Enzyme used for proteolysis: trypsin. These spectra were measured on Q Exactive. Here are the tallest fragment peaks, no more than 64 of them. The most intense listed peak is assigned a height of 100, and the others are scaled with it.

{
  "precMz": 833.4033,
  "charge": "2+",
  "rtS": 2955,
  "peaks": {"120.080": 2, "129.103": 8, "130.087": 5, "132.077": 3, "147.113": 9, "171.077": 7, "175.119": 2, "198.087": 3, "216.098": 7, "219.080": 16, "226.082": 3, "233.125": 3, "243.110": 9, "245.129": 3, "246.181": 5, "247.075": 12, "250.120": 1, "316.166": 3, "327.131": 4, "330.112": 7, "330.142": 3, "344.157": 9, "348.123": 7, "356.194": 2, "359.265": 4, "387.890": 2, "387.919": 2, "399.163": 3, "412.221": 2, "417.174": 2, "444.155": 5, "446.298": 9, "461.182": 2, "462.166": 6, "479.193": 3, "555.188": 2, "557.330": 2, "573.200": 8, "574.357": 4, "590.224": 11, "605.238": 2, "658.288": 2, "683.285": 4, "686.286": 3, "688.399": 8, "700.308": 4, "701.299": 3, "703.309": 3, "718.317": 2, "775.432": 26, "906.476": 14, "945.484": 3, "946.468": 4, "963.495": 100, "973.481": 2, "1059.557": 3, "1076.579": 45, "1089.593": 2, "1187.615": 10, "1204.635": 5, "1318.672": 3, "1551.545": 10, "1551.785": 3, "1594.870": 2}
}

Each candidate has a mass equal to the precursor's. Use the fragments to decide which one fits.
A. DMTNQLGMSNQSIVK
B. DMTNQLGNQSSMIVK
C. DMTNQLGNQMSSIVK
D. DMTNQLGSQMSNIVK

Chosen: A (DMTNQLGMSNQSIVK).

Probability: 99%
Peak assignments: {"y9": 963.50, "y10": 1076.58, "y7": 775.43, "a2": 219.08, "y8": 906.48, "b2": 247.08, "b5": 590.22, "y11-NH3": 1187.62, "int(NQ)": 243.11, "y1": 147.11, "y4": 446.30, "int(TNQ)": 344.16, "y6": 688.40, "b5-NH3": 573.20, "y1-H2O": 129.10, "b3-H2O": 330.11, "int(TN)": 216.10, "b3": 348.12, "b4": 462.17, "y2": 246.18, "y11": 1204.64, "b4-H2O": 444.16, "y1-NH3": 130.09, "y3": 359.27, "y5": 574.36, "y9-NH3": 946.47, "y12": 1318.67, "y9-H2O": 945.48, "y10-NH3": 1059.56, "int(TN-H2O)": 198.09, "int(SNQ)": 330.14, "b6-NH3": 686.29, "b6": 703.31, "int(NQL)": 356.19, "int(SNQS)": 417.17, "int(MSNQ)": 461.18, "y5-NH3": 557.33}